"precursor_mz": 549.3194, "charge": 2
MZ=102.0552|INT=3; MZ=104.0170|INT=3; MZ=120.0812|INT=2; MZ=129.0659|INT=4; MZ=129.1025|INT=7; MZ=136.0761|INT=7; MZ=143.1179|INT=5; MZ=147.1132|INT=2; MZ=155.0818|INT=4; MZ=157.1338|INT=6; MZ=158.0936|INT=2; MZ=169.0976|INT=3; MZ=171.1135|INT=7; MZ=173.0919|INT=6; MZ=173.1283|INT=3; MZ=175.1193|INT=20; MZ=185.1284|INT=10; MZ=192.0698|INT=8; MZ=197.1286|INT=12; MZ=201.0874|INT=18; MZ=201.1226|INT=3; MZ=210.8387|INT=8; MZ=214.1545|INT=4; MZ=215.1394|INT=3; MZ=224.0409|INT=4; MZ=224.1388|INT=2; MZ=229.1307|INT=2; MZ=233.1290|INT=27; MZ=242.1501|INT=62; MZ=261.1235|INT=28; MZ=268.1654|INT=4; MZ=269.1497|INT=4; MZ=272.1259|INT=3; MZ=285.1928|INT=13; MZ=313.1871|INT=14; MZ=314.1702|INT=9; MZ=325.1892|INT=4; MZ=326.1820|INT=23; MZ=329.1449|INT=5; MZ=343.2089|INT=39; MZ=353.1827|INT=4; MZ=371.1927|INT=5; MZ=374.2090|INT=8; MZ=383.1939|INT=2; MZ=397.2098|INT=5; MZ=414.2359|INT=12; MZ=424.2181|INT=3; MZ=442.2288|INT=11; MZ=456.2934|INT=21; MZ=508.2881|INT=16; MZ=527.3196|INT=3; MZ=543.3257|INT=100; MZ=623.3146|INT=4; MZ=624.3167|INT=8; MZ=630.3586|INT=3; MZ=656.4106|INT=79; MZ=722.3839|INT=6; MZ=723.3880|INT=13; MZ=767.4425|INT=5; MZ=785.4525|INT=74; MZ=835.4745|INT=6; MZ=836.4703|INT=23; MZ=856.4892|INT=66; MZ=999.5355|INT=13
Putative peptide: AGLAEISLPAR
P(correct): 0.99
Modifications: none; Elemental formula: C48H84N14O15; Precursor mass error: +0.2 ppm; Matched intensity: 72%; Protein's organism: Bacillus subtilis; Observed mass: 1096.624 Da
Peak annotations:
E immonium 102.0552
b2 129.0659
int GL-CO 143.1179
int LA-CO 157.1338
y1-NH3 158.0936
int PA 169.0976
int GL 171.1135
int AE-CO 173.0919
int IS-CO 173.1283
y1 175.1193
int LA 185.1284
int AE 201.0874
int IS 201.1226
a3 214.1545
b3-H2O 224.1388
y2-NH3 229.1307
b3 242.1501
a4 285.1928
b4 313.1871
int LAE 314.1702
y3-NH3 326.1820
y3 343.2089
int GLAE 371.1927
a5 414.2359
b5-H2O 424.2181
b5 442.2288
y4 456.2934
y5 543.3257
y6 656.4106
y7-H2O 767.4425
y7 785.4525
y8 856.4892

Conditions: Source species: Bacillus subtilis subsp. subtilis str. 168. Sample details: strain: 168. Proteins were subjected to digestion with trypsin. Acquisition instrument: Q Exactive.